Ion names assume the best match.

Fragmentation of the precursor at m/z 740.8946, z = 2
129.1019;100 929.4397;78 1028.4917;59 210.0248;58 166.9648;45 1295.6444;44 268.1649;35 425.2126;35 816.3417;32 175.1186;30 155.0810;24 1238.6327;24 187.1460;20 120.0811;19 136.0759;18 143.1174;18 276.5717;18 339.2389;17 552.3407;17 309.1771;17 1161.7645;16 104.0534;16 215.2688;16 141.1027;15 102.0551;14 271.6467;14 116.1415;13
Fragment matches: y1 = 175.1186, y3 = 425.2126, y6 = 816.3417, y7 = 929.4397, y8 = 1028.4917, y10 = 1238.6327, y11 = 1295.6444, b6 = 552.3407, b6-NH3^2 = 268.1649, internal GP = 155.0810, immonium E = 102.0551, immonium F = 120.0811, immonium Y = 136.0759
Proposed sequence: GKGPIVLEFDSYR
Confidence: 0.99
Calculated monoisotopic mass: 1479.7722 Da | Precursor error: +1.7 ppm | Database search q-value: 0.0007

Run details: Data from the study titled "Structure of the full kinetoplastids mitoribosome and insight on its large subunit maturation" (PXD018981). The study covers Leishmania tarentolae and Trypanosoma cruzi cruzi. The proteins were cleaved with trypsin. Instrument | Q Exactive.